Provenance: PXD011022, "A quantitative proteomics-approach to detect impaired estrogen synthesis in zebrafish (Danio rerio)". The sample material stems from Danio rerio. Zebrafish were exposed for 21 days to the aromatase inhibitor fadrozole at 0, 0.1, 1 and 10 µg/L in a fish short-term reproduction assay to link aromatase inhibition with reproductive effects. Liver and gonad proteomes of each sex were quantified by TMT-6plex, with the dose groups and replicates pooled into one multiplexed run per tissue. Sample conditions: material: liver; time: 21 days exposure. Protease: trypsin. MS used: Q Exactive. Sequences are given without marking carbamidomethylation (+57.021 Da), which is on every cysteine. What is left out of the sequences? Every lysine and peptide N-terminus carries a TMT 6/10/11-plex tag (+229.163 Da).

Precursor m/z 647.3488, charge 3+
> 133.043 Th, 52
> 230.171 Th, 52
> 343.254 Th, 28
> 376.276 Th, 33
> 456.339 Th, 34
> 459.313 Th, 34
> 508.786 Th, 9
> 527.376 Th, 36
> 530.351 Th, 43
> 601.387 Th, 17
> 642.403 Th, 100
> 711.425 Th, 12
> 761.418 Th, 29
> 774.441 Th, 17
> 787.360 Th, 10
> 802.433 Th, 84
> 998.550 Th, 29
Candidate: LLADCITVCAAM[+15.9949]K
Reliability: 99%
Modified residues: oxidation on M12; Chemical formula: C77[13C]8H148N18[15N]2O24S3; Calculated monoisotopic mass: 1939.0347 Da; Mass error: -5.2 ppm; Explained intensity: 95%; Cleavages seen: 6 of 12; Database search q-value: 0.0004; Measured neutral mass: 1939.025 Da; Order not fixed by the main ion series: I6-M12
Interpreted peaks:
133.04 immonium C(cam)
230.17 whole tag
343.25 b1
376.28 y1
456.34 b2
459.31 y2-CH4SO
527.38 b3
530.35 y3-CH4SO
601.39 y4-CH4SO
642.40 b4
761.42 y5-CH4SO
774.44 a5
802.43 b5
998.55 b7-H2O